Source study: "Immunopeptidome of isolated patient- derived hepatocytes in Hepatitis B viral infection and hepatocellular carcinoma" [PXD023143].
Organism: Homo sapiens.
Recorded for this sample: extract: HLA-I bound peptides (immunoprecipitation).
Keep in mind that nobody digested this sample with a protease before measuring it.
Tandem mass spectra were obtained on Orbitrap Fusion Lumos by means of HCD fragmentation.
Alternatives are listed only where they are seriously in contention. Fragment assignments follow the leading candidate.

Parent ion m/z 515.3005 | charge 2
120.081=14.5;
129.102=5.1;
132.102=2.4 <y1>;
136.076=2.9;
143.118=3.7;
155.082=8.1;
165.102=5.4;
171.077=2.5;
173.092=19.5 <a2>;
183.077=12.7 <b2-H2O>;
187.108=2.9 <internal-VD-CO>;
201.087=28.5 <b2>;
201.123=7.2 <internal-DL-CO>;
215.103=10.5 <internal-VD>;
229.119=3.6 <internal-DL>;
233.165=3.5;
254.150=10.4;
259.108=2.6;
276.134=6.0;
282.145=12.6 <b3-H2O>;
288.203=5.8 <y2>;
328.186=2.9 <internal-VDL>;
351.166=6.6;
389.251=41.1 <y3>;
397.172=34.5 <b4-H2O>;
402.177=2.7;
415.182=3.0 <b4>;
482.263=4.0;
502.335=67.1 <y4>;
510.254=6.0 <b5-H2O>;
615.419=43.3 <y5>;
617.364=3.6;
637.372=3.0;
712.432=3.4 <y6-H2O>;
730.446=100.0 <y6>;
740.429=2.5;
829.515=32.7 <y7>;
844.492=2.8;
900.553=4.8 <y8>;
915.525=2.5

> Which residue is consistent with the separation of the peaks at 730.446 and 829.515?
The gap comes to 99.069. The residue that fits is valine (V), residue mass 99.068.

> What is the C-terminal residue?
It is leucine or isoleucine (L/I).

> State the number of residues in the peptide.
A total of 9 residues.

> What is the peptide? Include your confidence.
EAVDLITRL
Posterior probability: 0.99

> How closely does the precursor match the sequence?
Error in ppm: -0.2 (calculated m/z 515.3006).

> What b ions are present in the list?
b2 and b4.